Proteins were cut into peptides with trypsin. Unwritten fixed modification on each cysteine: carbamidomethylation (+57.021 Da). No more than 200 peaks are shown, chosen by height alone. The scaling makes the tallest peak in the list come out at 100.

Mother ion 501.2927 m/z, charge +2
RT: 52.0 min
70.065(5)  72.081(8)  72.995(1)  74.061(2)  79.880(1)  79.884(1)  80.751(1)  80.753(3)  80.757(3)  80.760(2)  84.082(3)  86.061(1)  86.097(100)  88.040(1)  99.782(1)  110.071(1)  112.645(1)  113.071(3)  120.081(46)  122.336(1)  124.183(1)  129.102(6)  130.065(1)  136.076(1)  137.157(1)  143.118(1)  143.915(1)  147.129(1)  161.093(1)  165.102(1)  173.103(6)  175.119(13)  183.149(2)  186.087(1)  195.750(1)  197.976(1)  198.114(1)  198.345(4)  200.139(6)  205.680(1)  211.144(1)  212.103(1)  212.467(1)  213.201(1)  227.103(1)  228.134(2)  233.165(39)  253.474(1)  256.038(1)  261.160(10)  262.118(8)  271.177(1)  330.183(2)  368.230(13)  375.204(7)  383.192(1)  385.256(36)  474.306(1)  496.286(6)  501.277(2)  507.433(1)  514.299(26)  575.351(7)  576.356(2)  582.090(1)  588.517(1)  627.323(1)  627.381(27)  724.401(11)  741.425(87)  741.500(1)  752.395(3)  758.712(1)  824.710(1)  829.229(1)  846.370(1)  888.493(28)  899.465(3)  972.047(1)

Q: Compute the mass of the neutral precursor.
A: Mass (neutral) 1000.571 Da, computed as (m/z − 1.00728) × 2.

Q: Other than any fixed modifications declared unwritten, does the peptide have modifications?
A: None.

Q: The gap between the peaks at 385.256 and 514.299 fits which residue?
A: For a gap of 129.043, the match is glutamate (E), with residue mass 129.043.

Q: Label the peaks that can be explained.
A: 70.065 imm. P, 86.097 imm. L/I, 120.081 imm. F, 175.119 y1+, 183.149 internal PI-CO, 200.139 internal NI-CO, 211.144 internal PI, 227.103 internal EP, 228.134 internal NI, 233.165 a2+, 261.160 b2+, 262.118 internal FN, 271.177 y2-NH3+, 368.230 y3-NH3+, 375.204 b3+, 385.256 y3+, 496.286 y4-H2O+, 514.299 y4+, 627.381 y5+, 724.401 y6-NH3+, 741.425 y6+, 888.493 y7+

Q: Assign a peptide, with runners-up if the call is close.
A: IFNIEPIR (confidence 99%)

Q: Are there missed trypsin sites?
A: None were missed.

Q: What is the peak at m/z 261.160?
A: m/z 261.160 = b2+; the first 2 residues (IF), charge 1+.